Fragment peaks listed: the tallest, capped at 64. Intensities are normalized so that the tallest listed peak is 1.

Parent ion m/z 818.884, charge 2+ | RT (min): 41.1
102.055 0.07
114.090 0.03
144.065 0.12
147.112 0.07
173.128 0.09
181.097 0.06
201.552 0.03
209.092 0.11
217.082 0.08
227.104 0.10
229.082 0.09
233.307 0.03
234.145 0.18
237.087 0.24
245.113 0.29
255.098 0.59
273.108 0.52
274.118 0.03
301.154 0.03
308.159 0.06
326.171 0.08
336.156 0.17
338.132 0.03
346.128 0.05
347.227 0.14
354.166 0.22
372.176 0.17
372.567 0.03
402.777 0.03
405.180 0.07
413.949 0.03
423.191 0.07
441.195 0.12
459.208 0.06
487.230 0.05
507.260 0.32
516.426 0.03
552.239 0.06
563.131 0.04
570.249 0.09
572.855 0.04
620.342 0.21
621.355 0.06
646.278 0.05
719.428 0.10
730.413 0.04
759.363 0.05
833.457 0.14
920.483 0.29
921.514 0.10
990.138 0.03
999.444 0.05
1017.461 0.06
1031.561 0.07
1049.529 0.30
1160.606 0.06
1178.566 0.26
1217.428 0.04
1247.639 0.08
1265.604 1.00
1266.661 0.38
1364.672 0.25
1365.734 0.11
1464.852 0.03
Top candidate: (+42.01)-ETVSEESNVLC(+57.02)LSK
Certainty: fairly confident
Molecular formula: C67H113N17O28S | Monoisotopic mass: 1635.7662 Da | From protein: Elongation factor 2 (EEF2, P13639) | Protein positions: 581-594 | Taxon: Homo sapiens | Measured neutral mass: 1635.753 Da
Matched peaks: 1265.604 [y11]; 255.098 [b2-H2O]; 273.108 [b2]; 507.260 [y4]; 1049.529 [y9]; 920.483 [y8]; 245.113 [a2]; 1178.566 [y10]; 1364.672 [y12]; 354.166 [b3-H2O]; 620.342 [y5]; 234.145 [y2]; 372.176 [b3]; 833.457 [y7]; 347.227 [y3]; 144.065 [a1]; 441.195 [b4-H2O]; 217.082 [int. SE]; 147.112 [y1]; 102.055 [Imm-E]; 459.208 [b4]; 487.230 [int. NVLC(+57.02)]

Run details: Sampled organism(s): Homo sapiens. Enzyme used for proteolysis: trypsin. For these spectra the fragmentation method was HCD.